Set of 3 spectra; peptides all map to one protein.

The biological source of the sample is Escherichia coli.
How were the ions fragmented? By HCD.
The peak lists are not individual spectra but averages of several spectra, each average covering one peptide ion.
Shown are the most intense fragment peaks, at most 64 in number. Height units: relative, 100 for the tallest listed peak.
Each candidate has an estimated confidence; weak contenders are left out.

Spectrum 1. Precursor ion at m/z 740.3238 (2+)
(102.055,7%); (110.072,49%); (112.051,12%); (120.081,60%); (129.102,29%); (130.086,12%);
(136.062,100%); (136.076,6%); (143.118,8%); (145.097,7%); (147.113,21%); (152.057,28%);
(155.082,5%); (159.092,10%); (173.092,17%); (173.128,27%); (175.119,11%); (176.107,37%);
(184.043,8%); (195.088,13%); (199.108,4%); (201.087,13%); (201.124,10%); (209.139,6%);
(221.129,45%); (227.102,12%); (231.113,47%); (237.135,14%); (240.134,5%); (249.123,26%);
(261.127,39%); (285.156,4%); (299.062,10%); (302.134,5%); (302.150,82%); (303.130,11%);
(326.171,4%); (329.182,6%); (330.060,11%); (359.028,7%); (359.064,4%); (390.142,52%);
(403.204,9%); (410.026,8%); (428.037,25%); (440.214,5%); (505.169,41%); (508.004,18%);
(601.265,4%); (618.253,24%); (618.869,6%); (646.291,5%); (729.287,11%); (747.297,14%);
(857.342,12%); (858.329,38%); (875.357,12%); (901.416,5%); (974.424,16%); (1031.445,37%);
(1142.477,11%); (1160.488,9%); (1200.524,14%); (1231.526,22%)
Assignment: FTAEGVQEIDY[Phospho]K, probability 99%
Peak labels:
(102.055,7%) [imm. E]; (110.072,49%) [unassigned]; (112.051,12%) [unassigned]; (120.081,60%) [imm. F]; (129.102,29%) [y(1)-H2O]; (130.086,12%) [y(1)-NH3];
(136.062,100%) [unassigned]; (136.076,6%) [imm. Y]; (143.118,8%) [unassigned]; (145.097,7%) [internal-TA-CO]; (147.113,21%) [y(1)]; (152.057,28%) [unassigned];
(155.082,5%) [internal-TA-H2O]; (159.092,10%) [unassigned]; (173.092,17%) [internal-TA]; (173.128,27%) [unassigned]; (175.119,11%) [unassigned]; (176.107,37%) [unassigned];
(184.043,8%) [unassigned]; (195.088,13%) [unassigned]; (199.108,4%) [unassigned]; (201.087,13%) [internal-AE]; (201.124,10%) [unassigned]; (209.139,6%) [unassigned];
(221.129,45%) [a(2)]; (227.102,12%) [unassigned]; (231.113,47%) [b(2)-H2O]; (237.135,14%) [unassigned]; (240.134,5%) [unassigned]; (249.123,26%) [b(2)];
(261.127,39%) [unassigned]; (285.156,4%) [internal-GVQ]; (299.062,10%) [unassigned]; (302.134,5%) [internal-TAE]; (302.150,82%) [b(3)-H2O]; (303.130,11%) [unassigned];
(326.171,4%) [unassigned]; (329.182,6%) [unassigned]; (330.060,11%) [unassigned]; (359.028,7%) [unassigned]; (359.064,4%) [internal-DY[Phospho]]; (390.142,52%) [y(2)];
(403.204,9%) [unassigned]; (410.026,8%) [unassigned]; (428.037,25%) [unassigned]; (440.214,5%) [unassigned]; (505.169,41%) [y(3)]; (508.004,18%) [unassigned];
(601.265,4%) [unassigned]; (618.253,24%) [y(4)]; (618.869,6%) [unassigned]; (646.291,5%) [unassigned]; (729.287,11%) [y(5)-H2O]; (747.297,14%) [y(5)];
(857.342,12%) [y(6)-H2O]; (858.329,38%) [y(6)-NH3]; (875.357,12%) [y(6)]; (901.416,5%) [unassigned]; (974.424,16%) [y(7)]; (1031.445,37%) [y(8)];
(1142.477,11%) [y(9)-H2O]; (1160.488,9%) [y(9)]; (1200.524,14%) [unassigned]; (1231.526,22%) [y(10)]

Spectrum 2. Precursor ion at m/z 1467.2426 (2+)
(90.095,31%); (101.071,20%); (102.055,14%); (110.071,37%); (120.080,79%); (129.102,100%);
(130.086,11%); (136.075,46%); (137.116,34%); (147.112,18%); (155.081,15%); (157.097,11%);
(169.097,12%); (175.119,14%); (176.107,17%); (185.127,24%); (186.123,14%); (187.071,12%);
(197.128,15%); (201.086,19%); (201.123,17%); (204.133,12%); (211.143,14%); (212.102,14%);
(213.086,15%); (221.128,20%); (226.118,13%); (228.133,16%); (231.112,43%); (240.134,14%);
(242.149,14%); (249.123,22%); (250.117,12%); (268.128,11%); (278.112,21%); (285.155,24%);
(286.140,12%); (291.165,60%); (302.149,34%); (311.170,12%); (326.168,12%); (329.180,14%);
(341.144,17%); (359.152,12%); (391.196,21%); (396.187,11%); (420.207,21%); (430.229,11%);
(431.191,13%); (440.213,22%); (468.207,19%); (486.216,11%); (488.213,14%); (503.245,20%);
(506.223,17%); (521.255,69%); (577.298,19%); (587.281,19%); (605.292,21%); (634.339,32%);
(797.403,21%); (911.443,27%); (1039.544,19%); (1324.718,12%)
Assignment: FTAEGVQEIDYKDIATLKNYITESGK, probability 99%
Peak labels:
(90.095,31%) [unassigned]; (101.071,20%) [imm. Q]; (102.055,14%) [imm. E]; (110.071,37%) [unassigned]; (120.080,79%) [imm. F]; (129.102,100%) [y(1)-H2O];
(130.086,11%) [y(1)-NH3]; (136.075,46%) [imm. Y]; (137.116,34%) [unassigned]; (147.112,18%) [y(1)]; (155.081,15%) [unassigned]; (157.097,11%) [internal-GV];
(169.097,12%) [unassigned]; (175.119,14%) [unassigned]; (176.107,17%) [unassigned]; (185.127,24%) [internal-IA]; (186.123,14%) [y(2)-H2O]; (187.071,12%) [internal-EG];
(197.128,15%) [unassigned]; (201.086,19%) [internal-AE]; (201.123,17%) [unassigned]; (204.133,12%) [y(2)]; (211.143,14%) [unassigned]; (212.102,14%) [unassigned];
(213.086,15%) [unassigned]; (221.128,20%) [a(2)]; (226.118,13%) [unassigned]; (228.133,16%) [internal-VQ]; (231.112,43%) [b(2)-H2O]; (240.134,14%) [unassigned];
(242.149,14%) [unassigned]; (249.123,22%) [b(2)]; (250.117,12%) [internal-NY-CO]; (268.128,11%) [internal-EGV-H2O]; (278.112,21%) [internal-NY]; (285.155,24%) [internal-GVQ];
(286.140,12%) [internal-EGV]; (291.165,60%) [y(3)]; (302.149,34%) [b(3)-H2O]; (311.170,12%) [unassigned]; (326.168,12%) [unassigned]; (329.180,14%) [unassigned];
(341.144,17%) [unassigned]; (359.152,12%) [internal-TAEG]; (391.196,21%) [internal-NYI]; (396.187,11%) [unassigned]; (420.207,21%) [y(4)]; (430.229,11%) [unassigned];
(431.191,13%) [b(4)-H2O]; (440.213,22%) [unassigned]; (468.207,19%) [unassigned]; (486.216,11%) [internal-QEID]; (488.213,14%) [b(5)-H2O]; (503.245,20%) [y(5)-H2O];
(506.223,17%) [b(5)]; (521.255,69%) [y(5)]; (577.298,19%) [a(6)]; (587.281,19%) [b(6)-H2O]; (605.292,21%) [b(6)]; (634.339,32%) [y(6)];
(797.403,21%) [y(7)]; (911.443,27%) [y(8)]; (1039.544,19%) [y(9)]; (1324.718,12%) [y(12)]

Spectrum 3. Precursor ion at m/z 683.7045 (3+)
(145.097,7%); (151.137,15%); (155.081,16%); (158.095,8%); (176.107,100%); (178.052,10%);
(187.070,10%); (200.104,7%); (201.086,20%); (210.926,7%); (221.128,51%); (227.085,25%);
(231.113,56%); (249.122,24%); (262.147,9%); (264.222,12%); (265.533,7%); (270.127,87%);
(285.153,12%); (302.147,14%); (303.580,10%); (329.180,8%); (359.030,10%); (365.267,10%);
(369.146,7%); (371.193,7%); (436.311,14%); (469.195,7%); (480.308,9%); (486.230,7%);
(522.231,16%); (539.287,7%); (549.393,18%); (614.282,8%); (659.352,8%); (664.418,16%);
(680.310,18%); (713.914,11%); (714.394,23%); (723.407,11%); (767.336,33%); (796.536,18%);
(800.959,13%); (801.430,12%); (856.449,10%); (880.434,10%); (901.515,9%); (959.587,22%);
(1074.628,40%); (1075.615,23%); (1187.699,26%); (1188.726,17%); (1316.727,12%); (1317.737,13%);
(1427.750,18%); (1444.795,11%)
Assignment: FTAEGVQEIDYK[Label:2H(4)]DIATLK[Label:2H(4)], probability 99%
Peak labels:
(145.097,7%) [unassigned]; (151.137,15%) [y(1)]; (155.081,16%) [unassigned]; (158.095,8%) [unassigned]; (176.107,100%) [unassigned]; (178.052,10%) [unassigned];
(187.070,10%) [internal-EG]; (200.104,7%) [unassigned]; (201.086,20%) [internal-AE]; (210.926,7%) [unassigned]; (221.128,51%) [a(2)]; (227.085,25%) [unassigned];
(231.113,56%) [b(2)-H2O]; (249.122,24%) [b(2)]; (262.147,9%) [unassigned]; (264.222,12%) [y(2)]; (265.533,7%) [unassigned]; (270.127,87%) [unassigned];
(285.153,12%) [internal-GVQ]; (302.147,14%) [b(3)-H2O]; (303.580,10%) [unassigned]; (329.180,8%) [unassigned]; (359.030,10%) [unassigned]; (365.267,10%) [y(3)];
(369.146,7%) [unassigned]; (371.193,7%) [internal-QEI]; (436.311,14%) [y(4)]; (469.195,7%) [unassigned]; (480.308,9%) [y(8)++]; (486.230,7%) [unassigned];
(522.231,16%) [unassigned]; (539.287,7%) [unassigned]; (549.393,18%) [y(5)]; (614.282,8%) [unassigned]; (659.352,8%) [unassigned]; (664.418,16%) [y(6)];
(680.310,18%) [unassigned]; (713.914,11%) [y(12)-H2O++]; (714.394,23%) [y(12)-NH3++]; (723.407,11%) [unassigned]; (767.336,33%) [unassigned]; (796.536,18%) [y(7)];
(800.959,13%) [y(14)++]; (801.430,12%) [unassigned]; (856.449,10%) [y(15)-H2O++]; (880.434,10%) [unassigned]; (901.515,9%) [unassigned]; (959.587,22%) [y(8)];
(1074.628,40%) [y(9)]; (1075.615,23%) [y(9) M+1]; (1187.699,26%) [y(10)]; (1188.726,17%) [unassigned]; (1316.727,12%) [y(11)]; (1317.737,13%) [y(11) M+1];
(1427.750,18%) [y(12)-NH3]; (1444.795,11%) [y(12)]

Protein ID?
Small ribosomal subunit protein bS18 (rpsR, P0A7T7).

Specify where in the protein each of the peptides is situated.
FTAEGVQEIDYK (13-24), FTAEGVQEIDYKDIATLK (13-30), FTAEGVQEIDYKDIATLKNYITESGK (13-38).

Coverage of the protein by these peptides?
Of the 75 residues in the protein, the peptides cover 26, or 35%.